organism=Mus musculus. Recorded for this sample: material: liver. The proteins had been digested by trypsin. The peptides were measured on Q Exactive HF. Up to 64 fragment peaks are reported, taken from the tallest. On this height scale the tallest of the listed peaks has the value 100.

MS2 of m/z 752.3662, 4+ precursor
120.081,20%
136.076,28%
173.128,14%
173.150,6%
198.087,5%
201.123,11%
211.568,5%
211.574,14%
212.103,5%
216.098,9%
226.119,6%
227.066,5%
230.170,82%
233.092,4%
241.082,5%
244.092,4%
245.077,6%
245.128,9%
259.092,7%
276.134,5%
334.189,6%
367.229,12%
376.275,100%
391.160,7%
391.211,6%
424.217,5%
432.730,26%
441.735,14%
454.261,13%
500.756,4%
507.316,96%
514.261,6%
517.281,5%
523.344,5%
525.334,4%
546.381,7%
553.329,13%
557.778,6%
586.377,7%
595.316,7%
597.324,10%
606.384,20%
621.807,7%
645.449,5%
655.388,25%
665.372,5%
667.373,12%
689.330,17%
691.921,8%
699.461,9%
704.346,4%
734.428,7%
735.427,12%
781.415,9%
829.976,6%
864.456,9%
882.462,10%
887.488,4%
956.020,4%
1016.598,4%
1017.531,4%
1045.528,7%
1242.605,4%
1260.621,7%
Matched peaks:
y1 +K(+229.16) 376.275
y2 +M 507.316
y3 +V 606.384
y4 +E 735.427
b1 +(+229.16)-H 367.229
b2 +S 454.261
b3 +V 553.329
b4 +N 667.373
b4++ 334.189
b5 +N 781.415
b5++ 391.211
b6 +T 882.462
b6++ 441.735
b7 +Y 1045.528
b9 +SQ 1260.621
b10++ +F 704.346
b6-H2O++ 432.730
b7-H2O++ 514.261
b8-H2O++ 557.778
b9-H2O 1242.605
b9-H2O++ 621.807
a3 525.334
a7 1017.531
internal SL-CO 173.128
internal NT-H2O 198.087
internal SL 201.123
internal NT 216.098
internal DE-H2O 227.066
internal EE-H2O 241.082
internal QD 244.092
internal DE 245.077
internal EE 259.092
internal QF 276.134
internal FQD 391.160
F immonium 120.081
Y immonium 136.076
whole tag 230.170
Peptide: (+229.16)-HSVNNTYSQFQDEYSLEEVMK(+229.16)
Conf.: 99%
Molecular formula: C126[13C]8H202N30[15N]2O44S | Monoisotopic mass: 3005.4482 Da | Error: -4.2 ppm | Intensity explained: 75% | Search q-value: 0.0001